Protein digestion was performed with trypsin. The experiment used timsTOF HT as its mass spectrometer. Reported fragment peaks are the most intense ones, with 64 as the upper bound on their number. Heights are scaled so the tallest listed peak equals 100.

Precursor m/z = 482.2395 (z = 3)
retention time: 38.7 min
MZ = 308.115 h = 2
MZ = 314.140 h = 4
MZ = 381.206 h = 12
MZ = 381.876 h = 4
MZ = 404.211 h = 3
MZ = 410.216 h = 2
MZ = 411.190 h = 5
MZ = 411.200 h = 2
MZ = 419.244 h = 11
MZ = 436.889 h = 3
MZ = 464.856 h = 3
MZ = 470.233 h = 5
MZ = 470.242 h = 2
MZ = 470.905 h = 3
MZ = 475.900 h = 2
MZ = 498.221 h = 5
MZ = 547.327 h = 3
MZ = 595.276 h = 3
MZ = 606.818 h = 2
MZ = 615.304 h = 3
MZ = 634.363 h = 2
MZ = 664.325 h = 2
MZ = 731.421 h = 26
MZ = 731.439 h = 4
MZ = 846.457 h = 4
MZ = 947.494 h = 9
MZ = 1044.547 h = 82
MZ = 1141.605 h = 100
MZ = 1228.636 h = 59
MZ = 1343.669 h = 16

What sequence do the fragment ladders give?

The precursor ion at m/z 482.2395 carries charge 3+, so its neutral mass is 1443.697 Da.

y ladder (C-terminus first), start = water + proton (19.018):
y 419.244: +400.226 = a gap (residues unknown)
y 547.327: +128.083 = K
y 634.363: +87.036 = S
y 731.421: +97.058 = P
y 846.457: +115.036 = D
y 947.494: +101.037 = T
y 1044.547: +97.053 = P
y 1141.605: +97.058 = P
y 1228.636: +87.031 = S
y 1343.669: +115.033 = D
From: last y ion; to: whole peptide (MH+); difference: 101.03 = T

These singly charged ions give only part of the sequence: TDSPPTDPSK[400.226 Da].

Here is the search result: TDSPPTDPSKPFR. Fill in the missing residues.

PFR weighs 400.222, for the gap of 400.226.
The peptide's calculated mass is 1443.699 Da.

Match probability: 99%
Peak identities: 419.244 y3, 547.327 y4, 634.363 y5, 731.421 y6, 846.457 y7, 947.494 y8, 1044.547 y9, 1141.605 y10, 381.206 y10(3+), 1228.636 y11, 410.216 y11(3+), 1343.669 y12, 498.221 b5, 411.190 internal-PPTD, 595.276 internal-PPTDPS